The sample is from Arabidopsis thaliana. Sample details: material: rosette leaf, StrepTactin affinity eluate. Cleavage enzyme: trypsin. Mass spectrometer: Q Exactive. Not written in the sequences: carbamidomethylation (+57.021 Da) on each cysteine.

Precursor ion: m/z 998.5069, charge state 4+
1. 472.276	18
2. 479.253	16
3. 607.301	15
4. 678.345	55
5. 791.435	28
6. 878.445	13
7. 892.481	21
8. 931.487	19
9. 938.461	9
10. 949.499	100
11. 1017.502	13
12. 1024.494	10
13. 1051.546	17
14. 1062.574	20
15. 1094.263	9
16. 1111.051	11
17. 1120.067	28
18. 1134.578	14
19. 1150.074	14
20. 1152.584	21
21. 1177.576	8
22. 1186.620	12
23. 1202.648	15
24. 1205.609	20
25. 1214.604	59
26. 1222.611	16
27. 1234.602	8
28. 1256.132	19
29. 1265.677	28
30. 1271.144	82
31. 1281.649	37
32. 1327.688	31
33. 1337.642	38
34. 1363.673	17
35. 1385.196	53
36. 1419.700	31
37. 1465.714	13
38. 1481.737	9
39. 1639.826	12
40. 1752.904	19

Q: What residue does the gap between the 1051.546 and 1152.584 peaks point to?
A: A residue mass of 101.048, that of threonine (T), matches the observed gap of 101.038.

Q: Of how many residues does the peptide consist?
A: It contains 38 residues.

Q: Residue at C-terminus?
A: K, that is, lysine.

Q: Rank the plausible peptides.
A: IKPDPDNGTITITDTGIGMTKEELIDCLGTIAQSGTSK (99%)

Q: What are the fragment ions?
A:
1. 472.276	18 n/a
2. 479.253	16 y5
3. 607.301	15 y6
4. 678.345	55 y7
5. 791.435	28 y8
6. 878.445	13 n/a
7. 892.481	21 y9
8. 931.487	19 y10-H2O
9. 938.461	9 b9
10. 949.499	100 y10
11. 1017.502	13 y19-NH3++
12. 1024.494	10 n/a
13. 1051.546	17 b10
14. 1062.574	20 y11
15. 1094.263	9 n/a
16. 1111.051	11 y21-H2O++
17. 1120.067	28 y21++
18. 1134.578	14 b11-H2O
19. 1150.074	14 b22++
20. 1152.584	21 b11
21. 1177.576	8 n/a
22. 1186.620	12 n/a
23. 1202.648	15 n/a
24. 1205.609	20 b23-H2O++
25. 1214.604	59 b23++
26. 1222.611	16 y12
27. 1234.602	8 n/a
28. 1256.132	19 n/a
29. 1265.677	28 b12
30. 1271.144	82 b24++
31. 1281.649	37 n/a
32. 1327.688	31 b25++
33. 1337.642	38 y13
34. 1363.673	17 y26++
35. 1385.196	53 b26++
36. 1419.700	31 n/a
37. 1465.714	13 n/a
38. 1481.737	9 b14
39. 1639.826	12 b16
40. 1752.904	19 b17

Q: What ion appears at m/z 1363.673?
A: The identity of the m/z 1363.673 peak is y26++: the last 26 residues (TDTGIGMTKEELIDCLGTIAQSGTSK), charge 2+.

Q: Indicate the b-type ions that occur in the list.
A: b9, b10, b11, b12, b14, b16, b17, b22, b23, b24, b25 and b26.

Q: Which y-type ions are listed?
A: y5, y6, y7, y8, y9, y10, y11, y12, y13, y21 and y26.

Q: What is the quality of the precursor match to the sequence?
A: Theoretical m/z 998.5026; mass error +4.3 ppm.